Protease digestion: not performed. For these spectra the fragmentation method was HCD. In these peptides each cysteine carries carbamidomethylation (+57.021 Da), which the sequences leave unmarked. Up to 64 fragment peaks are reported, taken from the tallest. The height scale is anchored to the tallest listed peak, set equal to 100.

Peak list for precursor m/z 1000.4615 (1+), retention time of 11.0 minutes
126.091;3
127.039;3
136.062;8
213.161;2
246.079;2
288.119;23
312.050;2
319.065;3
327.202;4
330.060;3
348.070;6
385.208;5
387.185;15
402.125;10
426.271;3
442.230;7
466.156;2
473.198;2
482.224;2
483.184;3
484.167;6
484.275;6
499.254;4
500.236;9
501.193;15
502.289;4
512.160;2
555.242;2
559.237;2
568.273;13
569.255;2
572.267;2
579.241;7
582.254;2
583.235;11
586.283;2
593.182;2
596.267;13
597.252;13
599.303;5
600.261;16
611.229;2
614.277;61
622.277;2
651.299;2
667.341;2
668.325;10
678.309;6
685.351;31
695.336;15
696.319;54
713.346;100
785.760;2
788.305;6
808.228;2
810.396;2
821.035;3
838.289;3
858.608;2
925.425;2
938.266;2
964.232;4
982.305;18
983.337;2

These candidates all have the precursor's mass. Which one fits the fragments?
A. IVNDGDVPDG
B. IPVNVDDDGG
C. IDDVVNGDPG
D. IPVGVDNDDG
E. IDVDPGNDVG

Answer A: IVNDGDVPDG. Tally of matched b and y ions: 12 for A, 1 for B, 3 for C, 2 for D and 1 for E.

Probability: 99%
Fragment matches:
b2 213.161
y3 288.119
b3 327.202
y4 387.185
int(NDGD) 402.125
b4 442.230
b5-NH3 482.224
b5 499.254
y6 559.237
a6 586.283
b6-H2O 596.267
b6-NH3 597.252
b6 614.277
a7 685.351
b7-H2O 695.336
b7-NH3 696.319
b7 713.346
y8 788.305
b8 810.396
b9 925.425